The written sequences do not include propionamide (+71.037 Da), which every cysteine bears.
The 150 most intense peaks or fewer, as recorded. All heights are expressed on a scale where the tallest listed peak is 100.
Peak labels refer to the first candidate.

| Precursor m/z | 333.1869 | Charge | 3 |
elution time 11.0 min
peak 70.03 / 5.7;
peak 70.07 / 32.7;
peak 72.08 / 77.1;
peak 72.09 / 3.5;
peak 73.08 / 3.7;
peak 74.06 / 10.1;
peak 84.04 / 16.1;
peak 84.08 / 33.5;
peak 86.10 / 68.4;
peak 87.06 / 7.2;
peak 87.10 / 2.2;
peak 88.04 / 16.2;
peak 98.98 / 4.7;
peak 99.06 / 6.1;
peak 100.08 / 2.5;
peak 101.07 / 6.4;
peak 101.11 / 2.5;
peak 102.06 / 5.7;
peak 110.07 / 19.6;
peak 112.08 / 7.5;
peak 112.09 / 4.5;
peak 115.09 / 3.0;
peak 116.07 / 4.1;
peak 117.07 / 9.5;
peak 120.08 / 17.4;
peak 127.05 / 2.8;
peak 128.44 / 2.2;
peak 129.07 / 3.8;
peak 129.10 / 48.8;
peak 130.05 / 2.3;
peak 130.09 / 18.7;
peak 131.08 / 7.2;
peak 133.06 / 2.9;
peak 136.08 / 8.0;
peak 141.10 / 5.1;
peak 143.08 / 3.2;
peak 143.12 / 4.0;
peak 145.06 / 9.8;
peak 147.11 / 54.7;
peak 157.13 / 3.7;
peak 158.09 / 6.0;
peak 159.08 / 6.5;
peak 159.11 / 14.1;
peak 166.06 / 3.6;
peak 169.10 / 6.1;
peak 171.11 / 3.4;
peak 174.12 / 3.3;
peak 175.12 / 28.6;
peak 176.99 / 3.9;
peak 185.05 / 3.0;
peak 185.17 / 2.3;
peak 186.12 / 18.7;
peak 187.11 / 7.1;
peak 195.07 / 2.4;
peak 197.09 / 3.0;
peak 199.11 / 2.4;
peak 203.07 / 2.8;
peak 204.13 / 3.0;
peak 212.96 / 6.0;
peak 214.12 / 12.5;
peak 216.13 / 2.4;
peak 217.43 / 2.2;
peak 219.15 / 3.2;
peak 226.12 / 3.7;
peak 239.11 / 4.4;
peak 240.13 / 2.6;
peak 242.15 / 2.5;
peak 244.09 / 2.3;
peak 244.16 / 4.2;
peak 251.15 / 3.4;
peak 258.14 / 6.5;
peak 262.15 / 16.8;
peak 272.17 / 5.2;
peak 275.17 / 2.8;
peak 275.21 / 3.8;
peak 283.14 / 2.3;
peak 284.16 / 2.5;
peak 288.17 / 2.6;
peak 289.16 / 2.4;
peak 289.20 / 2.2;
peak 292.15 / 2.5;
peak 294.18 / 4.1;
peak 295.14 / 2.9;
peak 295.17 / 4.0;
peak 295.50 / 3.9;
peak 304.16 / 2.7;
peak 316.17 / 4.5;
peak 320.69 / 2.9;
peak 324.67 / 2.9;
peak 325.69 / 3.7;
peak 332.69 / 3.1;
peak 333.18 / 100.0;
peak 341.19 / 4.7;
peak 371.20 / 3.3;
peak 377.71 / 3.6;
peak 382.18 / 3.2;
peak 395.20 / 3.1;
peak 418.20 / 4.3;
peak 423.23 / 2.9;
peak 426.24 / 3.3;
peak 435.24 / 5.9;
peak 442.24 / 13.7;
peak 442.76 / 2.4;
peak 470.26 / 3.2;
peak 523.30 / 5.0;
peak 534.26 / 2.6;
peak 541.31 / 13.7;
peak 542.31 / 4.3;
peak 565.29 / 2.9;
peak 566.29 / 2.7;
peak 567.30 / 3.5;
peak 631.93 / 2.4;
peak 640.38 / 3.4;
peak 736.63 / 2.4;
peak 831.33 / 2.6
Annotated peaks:
ion	m/z
immonium V	72.08
immonium V iso1	73.08
y1++	74.06
immonium K-NH3	84.08
immonium N	87.06
immonium K	101.11
immonium H	110.07
a2	117.07
b2-H2O	127.05
y1-H2O	129.10
y1-NH3	130.09
b2	145.06
y1	147.11
y2-H2O	186.12
y2-NH3	187.11
y2	204.13
a3	216.13
b3-H2O	226.12
y5-H2O++	262.15
y6++	320.69
y3	341.19
y7++	377.71
int. VTHG	395.20
y4	442.24
y5-H2O	523.30
y5	541.31
y5 iso1	542.31
y6	640.38
Proposed peptide: GSVNVVTHGK
Conf.: secure, 99%
Next best: n/a
Modified residues: none | Elemental formula: C42H72N14O14 | Calculated monoisotopic mass: 996.5352 Da | Precursor mass error: +3.6 ppm | Bonds covered: 8 of 9 | Protein: Rap guanine nucleotide exchange factor 3 (RAPGEF3, A0AAA9STU5) | Organism: Bos taurus | Precursor neutral mass: 996.539 Da | Residues whose order the peaks leave open: G1-S2

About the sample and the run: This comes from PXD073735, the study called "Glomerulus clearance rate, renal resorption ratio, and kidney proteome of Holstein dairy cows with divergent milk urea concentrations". Taxon: Bos taurus. The sample: strain: German Holstein; material: kidney cortex and medulla; medium: total mixed ration, 15% crude protein. Digestion: trypsin. Analysis was carried out on Q Exactive HF.